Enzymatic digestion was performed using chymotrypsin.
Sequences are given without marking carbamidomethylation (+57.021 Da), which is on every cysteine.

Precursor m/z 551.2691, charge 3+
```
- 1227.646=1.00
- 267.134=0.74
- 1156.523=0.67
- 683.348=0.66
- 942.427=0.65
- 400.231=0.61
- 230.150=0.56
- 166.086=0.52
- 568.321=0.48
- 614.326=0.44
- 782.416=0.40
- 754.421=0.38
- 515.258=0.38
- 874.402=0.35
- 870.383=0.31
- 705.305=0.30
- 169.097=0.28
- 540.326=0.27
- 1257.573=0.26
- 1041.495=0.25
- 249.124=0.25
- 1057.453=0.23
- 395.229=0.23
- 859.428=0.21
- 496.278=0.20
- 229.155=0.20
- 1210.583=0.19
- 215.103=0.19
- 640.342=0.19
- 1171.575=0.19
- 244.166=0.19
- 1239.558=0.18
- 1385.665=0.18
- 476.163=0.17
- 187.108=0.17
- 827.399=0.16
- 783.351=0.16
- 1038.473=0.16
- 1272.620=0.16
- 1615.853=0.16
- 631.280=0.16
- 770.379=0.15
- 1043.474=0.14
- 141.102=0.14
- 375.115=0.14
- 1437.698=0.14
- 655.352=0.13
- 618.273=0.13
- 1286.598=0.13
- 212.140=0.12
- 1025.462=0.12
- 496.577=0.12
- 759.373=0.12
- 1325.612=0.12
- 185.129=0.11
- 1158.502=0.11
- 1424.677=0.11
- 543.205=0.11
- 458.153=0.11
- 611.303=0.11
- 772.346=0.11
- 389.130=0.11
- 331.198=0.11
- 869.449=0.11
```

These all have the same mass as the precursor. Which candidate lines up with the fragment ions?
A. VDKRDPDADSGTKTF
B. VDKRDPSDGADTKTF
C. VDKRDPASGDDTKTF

C = VDKRDPASGDDTKTF.

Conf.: confident, 99%
Interpreted peaks: 166.086 = y1 +F | 267.134 = y2 +T | 395.229 = y3 +K | 496.278 = y4 +T | 611.303 = y5 +D | 783.351 = y7 +GD | 870.383 = y8 +S | 1038.473 = y10 +PA | 1437.698 = y13 +KRD | 215.103 = b2 +VD | 614.326 = b5 +KRD | 782.416 = b7 +PA | 869.449 = b8 +S | 1041.495 = b10 +GD | 1156.523 = b11 +D | 1257.573 = b12 +T | 1385.665 = b13 +K | 249.124 = y2-H2O | 1239.558 = b12-H2O | 187.108 = a2 | 754.421 = a7 | 331.198 = internal-TKT | 375.115 = internal-SGDD | 389.130 = internal-GDDT | 400.231 = internal-DKR | 515.258 = internal-DKRD | 543.205 = internal-PASGDD